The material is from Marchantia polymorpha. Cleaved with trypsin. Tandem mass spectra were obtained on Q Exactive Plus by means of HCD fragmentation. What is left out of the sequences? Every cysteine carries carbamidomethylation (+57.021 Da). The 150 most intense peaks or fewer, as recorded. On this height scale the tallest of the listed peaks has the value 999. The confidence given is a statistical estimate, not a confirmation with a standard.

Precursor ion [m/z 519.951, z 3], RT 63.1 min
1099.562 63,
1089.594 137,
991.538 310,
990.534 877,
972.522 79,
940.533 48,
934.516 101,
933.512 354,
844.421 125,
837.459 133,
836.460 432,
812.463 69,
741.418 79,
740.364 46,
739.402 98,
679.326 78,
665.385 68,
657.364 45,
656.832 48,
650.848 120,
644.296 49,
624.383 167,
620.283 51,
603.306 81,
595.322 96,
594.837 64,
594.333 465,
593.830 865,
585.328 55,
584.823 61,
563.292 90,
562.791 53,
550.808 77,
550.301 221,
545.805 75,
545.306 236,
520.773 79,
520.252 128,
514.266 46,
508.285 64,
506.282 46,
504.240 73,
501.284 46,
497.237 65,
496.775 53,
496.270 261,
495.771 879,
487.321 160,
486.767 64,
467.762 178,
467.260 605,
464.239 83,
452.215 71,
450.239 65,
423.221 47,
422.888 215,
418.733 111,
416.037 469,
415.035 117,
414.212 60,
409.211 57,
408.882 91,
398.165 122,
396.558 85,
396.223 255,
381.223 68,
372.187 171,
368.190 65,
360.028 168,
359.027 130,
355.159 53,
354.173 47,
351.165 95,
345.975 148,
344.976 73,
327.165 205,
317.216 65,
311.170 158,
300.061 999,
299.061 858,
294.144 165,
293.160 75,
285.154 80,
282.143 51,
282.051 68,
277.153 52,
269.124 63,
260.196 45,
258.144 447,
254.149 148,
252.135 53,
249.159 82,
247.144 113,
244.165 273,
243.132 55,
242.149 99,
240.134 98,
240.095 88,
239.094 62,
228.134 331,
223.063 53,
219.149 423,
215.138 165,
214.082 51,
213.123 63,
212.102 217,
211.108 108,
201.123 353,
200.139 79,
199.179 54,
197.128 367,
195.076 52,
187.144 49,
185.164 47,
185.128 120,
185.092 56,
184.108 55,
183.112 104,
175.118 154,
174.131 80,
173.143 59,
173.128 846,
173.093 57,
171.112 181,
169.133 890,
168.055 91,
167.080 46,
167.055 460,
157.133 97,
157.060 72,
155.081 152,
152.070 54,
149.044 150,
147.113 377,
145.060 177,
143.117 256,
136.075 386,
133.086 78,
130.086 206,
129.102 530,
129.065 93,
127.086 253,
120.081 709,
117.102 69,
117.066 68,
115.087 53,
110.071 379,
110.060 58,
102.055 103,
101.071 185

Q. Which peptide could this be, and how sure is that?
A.
* SGLNPVGPPDHGLGIK [0.99]

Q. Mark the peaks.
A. 110.071: immonium H; 117.066: a2; 129.102: y1-H2O; 130.086: y1-NH3; 145.060: b2; 147.113: y1; 228.134: int. GLG; 240.134: b3-H2O; 244.165: y5^2; 252.135: int. GPP; 254.149: int. PVG; 258.144: b3; 260.196: y2; 285.154: int. GLN; 311.170: int. NPV; 317.216: y3; 354.173: b4-H2O; 355.159: b4-NH3; 368.190: int. NPVG; 372.187: b4; 418.733: y8^2; 452.215: b5-NH3; 467.260: y9^2; 467.762: y9^2 M+1; 486.767: y10-H2O^2; 487.321: y5; 495.771: y10^2; 496.270: y10^2 M+1; 496.775: y10^2 M+2; 520.252: int. PDHGL; 545.306: y11^2; 545.805: y11^2 M+1; 550.301: b6-H2O; 584.823: y12-H2O^2; 585.328: y12-H2O^2 M+1; 593.830: y12^2; 594.333: y12^2 M+1; 594.837: y12^2 M+2; 624.383: y6; 650.848: y13^2; 739.402: y7; 836.460: y8; 837.459: y8 M+1; 933.512: y9; 934.516: y9 M+1; 972.522: y10-H2O; 990.534: y10; 991.538: y10 M+1; 1089.594: y11

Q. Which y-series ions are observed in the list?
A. y1, y2, y3, y5, y6, y7, y8, y9, y10, y11, y12 and y13.